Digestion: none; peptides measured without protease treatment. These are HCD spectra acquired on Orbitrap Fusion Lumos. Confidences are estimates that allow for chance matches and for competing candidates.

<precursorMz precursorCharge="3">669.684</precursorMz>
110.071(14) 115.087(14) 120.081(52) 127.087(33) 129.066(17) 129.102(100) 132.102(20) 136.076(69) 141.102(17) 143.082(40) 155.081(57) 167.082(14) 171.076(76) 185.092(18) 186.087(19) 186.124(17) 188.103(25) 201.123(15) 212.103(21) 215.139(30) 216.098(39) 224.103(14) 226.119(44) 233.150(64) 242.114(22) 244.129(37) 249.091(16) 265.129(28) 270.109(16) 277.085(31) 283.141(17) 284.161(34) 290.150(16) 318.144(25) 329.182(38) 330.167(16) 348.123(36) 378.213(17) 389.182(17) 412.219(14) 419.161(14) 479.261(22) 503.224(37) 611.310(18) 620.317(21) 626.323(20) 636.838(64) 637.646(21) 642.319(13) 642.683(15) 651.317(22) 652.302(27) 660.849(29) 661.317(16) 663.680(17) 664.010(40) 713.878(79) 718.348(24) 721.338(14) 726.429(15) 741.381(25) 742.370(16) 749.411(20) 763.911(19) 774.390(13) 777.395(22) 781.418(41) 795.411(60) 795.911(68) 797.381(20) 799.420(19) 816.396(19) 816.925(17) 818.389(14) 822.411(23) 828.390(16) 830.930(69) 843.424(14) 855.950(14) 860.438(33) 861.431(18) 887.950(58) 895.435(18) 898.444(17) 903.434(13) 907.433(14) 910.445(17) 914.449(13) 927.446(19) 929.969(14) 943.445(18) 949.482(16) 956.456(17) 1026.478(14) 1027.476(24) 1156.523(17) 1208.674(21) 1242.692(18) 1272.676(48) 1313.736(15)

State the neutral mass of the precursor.
Take the m/z, subtract 1.00728, multiply what remains by 3, and you get 2006.030 Da.

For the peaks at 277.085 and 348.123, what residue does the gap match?
The gap equals 71.038 and corresponds to alanine (A), which has a residue mass of 71.037.

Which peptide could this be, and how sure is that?
M[Oxidation]EAAKVRIQTQPGYANTL
Conf.: 99%

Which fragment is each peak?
[(713.878, "b13++"), (830.930, "b15++"), (136.076, "Y immonium"), (795.911, "b14++ isotope"), (233.150, "y2+"), (636.838, "b11++"), (795.411, "b14++"), (887.950, "b16++"), (1272.676, "b11+"), (664.010, "precursor-NH3+++"), (329.182, "y3-H2O+"), (503.224, "internal-PGYAN"), (348.123, "b3+"), (277.085, "b2+"), (215.139, "y2-H2O+"), (318.144, "internal-PGY"), (718.348, "y7-NH3+"), (822.411, "b15-NH3++"), (1208.674, "b11-CH4SO+"), (132.102, "y1+"), (283.141, "internal-QPG"), (663.680, "precursor-H2O+++"), (389.182, "internal-PGYA"), (330.167, "y3-NH3+"), (249.091, "a2+"), (419.161, "b4+"), (929.969, "b17-NH3++")]